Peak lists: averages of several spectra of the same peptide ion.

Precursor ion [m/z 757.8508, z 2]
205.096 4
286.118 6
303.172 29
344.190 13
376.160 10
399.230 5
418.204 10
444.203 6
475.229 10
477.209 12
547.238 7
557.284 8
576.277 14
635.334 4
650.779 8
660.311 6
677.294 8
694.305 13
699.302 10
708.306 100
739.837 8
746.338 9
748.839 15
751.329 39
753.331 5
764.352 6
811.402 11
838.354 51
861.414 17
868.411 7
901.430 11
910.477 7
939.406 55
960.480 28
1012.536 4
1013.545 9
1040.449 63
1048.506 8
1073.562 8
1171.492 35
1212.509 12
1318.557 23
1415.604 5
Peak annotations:
205.10 internal GF
303.17 y2
344.19 b3
376.16 y6^2
418.20 y3
475.23 b4
477.21 internal PFMT
547.24 y4
576.28 b5
650.78 y11-18^2
694.31 y5
699.30 y12-18^2
708.31 y12^2
746.34 b7-18
748.84 prec-18^2
751.33 y6
764.35 b7
838.35 y7
939.41 y8
1040.45 y9
1171.49 y10
1212.51 b11
1318.56 y11
1415.60 y12
Peptide call: VPFMTTSGFEDQR
P(correct): 0.99
Not ruled out: none found
Modified residues: none; Bonds covered: 11 of 12; Stretches of unproven order: Q12-R13

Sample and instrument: The sample derives from Zea mays. Peptide fragmentation: CID.